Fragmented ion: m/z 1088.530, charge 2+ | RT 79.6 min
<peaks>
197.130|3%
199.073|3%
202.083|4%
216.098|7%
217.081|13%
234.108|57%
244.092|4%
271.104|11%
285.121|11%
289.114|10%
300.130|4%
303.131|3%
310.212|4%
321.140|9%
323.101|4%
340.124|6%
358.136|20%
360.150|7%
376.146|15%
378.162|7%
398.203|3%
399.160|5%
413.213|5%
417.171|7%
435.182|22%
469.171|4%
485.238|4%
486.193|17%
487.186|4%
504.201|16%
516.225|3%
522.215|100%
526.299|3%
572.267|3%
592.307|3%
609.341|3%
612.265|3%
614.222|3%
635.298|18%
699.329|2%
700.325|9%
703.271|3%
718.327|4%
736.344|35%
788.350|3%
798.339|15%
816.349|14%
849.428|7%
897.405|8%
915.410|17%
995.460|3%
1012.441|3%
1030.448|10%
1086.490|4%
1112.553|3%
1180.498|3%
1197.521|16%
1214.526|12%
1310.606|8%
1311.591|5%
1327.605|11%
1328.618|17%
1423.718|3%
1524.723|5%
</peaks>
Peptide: LASEDGGWVNGQIITISGGSSQ (99%)
Protein match: Putative tetrahydroxynaphthalene reductase (teh, A7DWM4); Taxon: Sordaria macrospora; Residues whose order the peaks leave open: L1-D5, G6-W8, N10-G11, S21-Q22
Fragment annotation:
522.215  y6
234.108  y2
736.344  y8
435.182  y5
635.298  y7
915.410  b9
1328.618  b13 iso1
504.201  y6-H2O
1197.521  b12-NH3
798.339  b8-H2O
816.349  b8
217.081  y2-NH3
1214.526  b12
1327.605  b13
289.114  int(SGGS)
321.140  y3
897.405  b9-H2O
1310.606  b13-NH3
378.162  y4
417.171  y5-H2O
849.428  y9
216.098  y2-H2O
360.150  y4-H2O
413.213  int(NGQI)
1524.723  b15-NH3
300.130  int(NGQ)
718.327  y8-H2O
1086.490  b11
202.083  int(SGG)
612.265  b7-H2O
303.131  y3-H2O
516.225  b5
1012.441  b10-NH3
788.350  a8

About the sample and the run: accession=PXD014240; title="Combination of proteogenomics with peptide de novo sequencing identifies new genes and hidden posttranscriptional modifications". Species: Sordaria macrospora. Experimental condition: strain: R19027 (wild type); genotype: wild type; genome: PRJNA391581; material: mycelium; time: 7 days; medium: BMM liquid medium; method: trypsin digestion, pH 8. Digestion protease: trypsin.